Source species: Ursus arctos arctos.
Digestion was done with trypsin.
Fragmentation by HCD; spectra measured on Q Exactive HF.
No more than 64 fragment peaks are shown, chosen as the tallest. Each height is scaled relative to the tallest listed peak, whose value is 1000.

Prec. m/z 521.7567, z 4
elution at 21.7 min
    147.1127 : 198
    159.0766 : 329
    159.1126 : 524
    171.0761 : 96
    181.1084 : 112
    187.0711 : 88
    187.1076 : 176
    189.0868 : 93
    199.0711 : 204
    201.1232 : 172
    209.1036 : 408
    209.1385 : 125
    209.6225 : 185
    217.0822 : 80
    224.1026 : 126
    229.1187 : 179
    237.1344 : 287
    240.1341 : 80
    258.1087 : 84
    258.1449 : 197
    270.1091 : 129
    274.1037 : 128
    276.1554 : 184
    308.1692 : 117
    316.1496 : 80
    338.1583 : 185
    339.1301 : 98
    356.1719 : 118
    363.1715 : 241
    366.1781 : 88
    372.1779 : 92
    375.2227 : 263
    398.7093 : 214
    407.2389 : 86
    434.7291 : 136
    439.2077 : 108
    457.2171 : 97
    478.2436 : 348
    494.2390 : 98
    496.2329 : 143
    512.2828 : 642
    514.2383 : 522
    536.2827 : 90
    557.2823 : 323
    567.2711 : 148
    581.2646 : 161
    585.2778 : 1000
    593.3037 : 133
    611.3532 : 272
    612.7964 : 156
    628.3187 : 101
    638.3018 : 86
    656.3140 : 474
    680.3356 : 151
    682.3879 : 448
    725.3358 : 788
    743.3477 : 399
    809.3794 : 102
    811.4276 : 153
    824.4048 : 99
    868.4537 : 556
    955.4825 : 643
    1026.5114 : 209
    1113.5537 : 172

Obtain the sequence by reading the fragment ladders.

Precursor at m/z 521.7567 and 4+, hence neutral mass 2082.998 Da.

Reading from the C-terminal end, the y series starts at water plus a proton (19.018):
y1 147.1127: +128.0949 = K
y2 276.1554: +129.0427 = E
y3 375.2227: +99.0673 = V
y4 512.2828: +137.0601 = H
y5 611.3532: +99.0704 = V
y6 682.3879: +71.0347 = A
y7 811.4276: +129.0397 = E
y8 868.4537: +57.0261 = G
y9 955.4825: +87.0288 = S
y10 1026.5114: +71.0289 = A
y11 1113.5537: +87.0423 = S
Delta (MH+ - last y): 970.45 = residues not identified by this step

For the b series, read from the N-terminus and start from a proton (1.007):
b2 209.1036: +208.0963 = a gap, perhaps A + H
b3 356.1719: +147.0683 = F
b4 457.2171: +101.0452 = T
b5 514.2383: +57.0212 = G
b6 585.2778: +71.0395 = A
b7 656.3140: +71.0362 = A
b8 743.3477: +87.0337 = S

b 743.3477 plus y 1113.5537 differs from the neutral mass plus two protons by 228.11 = a gap, perhaps D + L/I, or E + V, or M + P

These singly charged ions give only part of the sequence: {208.0963}FTGAAS{228.11}SASGEAVHVEK.

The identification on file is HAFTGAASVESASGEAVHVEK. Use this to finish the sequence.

208.0963 = HA (calculated 208.096)
228.11 = VE (calculated 228.111)
Its calculated mass is 2082.997 Da, and the precursor gives 2082.998.

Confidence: confident, 99%
Annotation: [(147.1127, "y1"), (159.0766, "internal TG"), (159.1126, "internal SV-CO"), (181.1084, "a2"), (187.0711, "internal GE"), (187.1076, "internal SV"), (189.0868, "internal ES-CO"), (199.0711, "internal ES-H2O"), (201.1232, "internal VE-CO"), (209.1036, "b2"), (209.1385, "internal VH-CO"), (217.0822, "internal ES"), (229.1187, "internal VE"), (237.1344, "internal VH"), (258.1087, "internal GEA"), (258.1449, "y2-H2O"), (274.1037, "internal SGE"), (276.1554, "y2"), (308.1692, "internal AVH"), (316.1496, "internal SVE"), (338.1583, "b3-H2O"), (356.1719, "b3"), (363.1715, "b8-H2O++"), (366.1781, "internal HVE"), (372.1779, "b8++"), (375.2227, "y3"), (407.2389, "internal AVHV"), (434.7291, "y8++"), (439.2077, "b4-H2O"), (457.2171, "b4"), (478.2436, "y9++"), (496.2329, "b5-H2O"), (512.2828, "y4"), (514.2383, "b5"), (557.2823, "y11++"), (567.2711, "b6-H2O"), (585.2778, "b6"), (611.3532, "y5"), (612.7964, "y12-H2O++"), (628.3187, "a7"), (638.3018, "b7-H2O"), (656.3140, "b7"), (682.3879, "y6"), (725.3358, "b8-H2O"), (743.3477, "b8"), (811.4276, "y7"), (824.4048, "b9-H2O"), (868.4537, "y8"), (955.4825, "y9"), (1026.5114, "y10"), (1113.5537, "y11")]